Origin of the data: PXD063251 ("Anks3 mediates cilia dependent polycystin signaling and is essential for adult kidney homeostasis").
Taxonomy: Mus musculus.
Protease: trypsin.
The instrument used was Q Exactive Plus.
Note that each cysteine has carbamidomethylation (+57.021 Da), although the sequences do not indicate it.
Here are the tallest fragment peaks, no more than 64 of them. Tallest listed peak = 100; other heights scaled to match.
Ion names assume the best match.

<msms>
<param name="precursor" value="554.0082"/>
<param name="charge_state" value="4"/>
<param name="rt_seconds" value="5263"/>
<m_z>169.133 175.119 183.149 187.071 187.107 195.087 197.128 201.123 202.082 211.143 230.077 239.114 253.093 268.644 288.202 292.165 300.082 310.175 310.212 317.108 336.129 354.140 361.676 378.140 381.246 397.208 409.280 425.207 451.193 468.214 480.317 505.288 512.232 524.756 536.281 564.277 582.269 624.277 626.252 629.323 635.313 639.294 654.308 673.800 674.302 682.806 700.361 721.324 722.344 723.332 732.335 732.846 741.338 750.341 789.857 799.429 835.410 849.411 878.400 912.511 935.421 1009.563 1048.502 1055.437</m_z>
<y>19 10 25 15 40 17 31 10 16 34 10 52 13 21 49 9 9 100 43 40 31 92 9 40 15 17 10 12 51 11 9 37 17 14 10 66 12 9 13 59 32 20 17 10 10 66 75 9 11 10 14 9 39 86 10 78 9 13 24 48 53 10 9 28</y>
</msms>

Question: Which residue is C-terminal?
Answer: The residue is lysine (K).

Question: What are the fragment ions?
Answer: y2 at 310.175, y3 at 425.207, y5 at 654.308, y6 at 741.338, y7 at 878.400, y8 at 935.421, y8^2 at 468.214, y9 at 1048.502, y9^2 at 524.756, y10^2 at 582.269, y11^2 at 639.294, y12^2 at 682.806, y13^2 at 732.335, y14^2 at 789.857, b2 at 239.114, b3 at 354.140, b4 at 451.193, b5 at 564.277, b6 at 635.313, b7 at 750.341, b8 at 849.411, y2-H2O at 292.165, y6-H2O at 723.332, y12-H2O^2 at 673.800, b3-H2O at 336.129, a5 at 536.281, a7 at 722.344, int. PL-CO at 183.149, int. AD at 187.071, int. VS at 187.107, int. GH at 195.087, int. SN at 202.082, int. PL at 211.143, int. ND at 230.077, int. HD at 253.093, int. SND at 317.108, int. DPLA at 397.208, y12-H2O^2 M+1 at 674.302

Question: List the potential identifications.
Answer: THDPLADVSNDLGHSTQDYK [almost certain, 99%]
Probable second peptide in the scan: VPLVAPEDLR, charge 2, m/z 554.82; its peaks: y1 at 175.119, b2 at 197.128, y2 at 288.202, b3 at 310.212, b4 at 409.280, b5 at 480.317, y5 at 629.323, y6 at 700.361, y7 at 799.429, y8 at 912.511, y9 at 1009.563